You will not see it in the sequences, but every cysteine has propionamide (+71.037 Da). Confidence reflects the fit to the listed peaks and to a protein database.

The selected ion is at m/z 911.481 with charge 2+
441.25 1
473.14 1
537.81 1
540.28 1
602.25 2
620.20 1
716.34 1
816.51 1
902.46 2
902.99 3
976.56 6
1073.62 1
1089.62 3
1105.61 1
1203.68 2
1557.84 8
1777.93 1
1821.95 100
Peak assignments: y7 (816.51), y10 (1089.62), y14 (1557.84), b5-H2O (602.25), precursor-H2O^2+ (902.46), precursor (1821.95)
What it could be:
1) YTPEEIAMATVTALRR | toss-up, 60%

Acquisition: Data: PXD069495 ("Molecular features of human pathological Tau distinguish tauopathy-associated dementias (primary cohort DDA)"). The material is from Homo sapiens. Sample details: material: cerebral cortex; clinical group: Alzheimer disease; extract: sarkosyl-insoluble fraction. Proteins were digested with trypsin. Spectra from timsTOF Pro.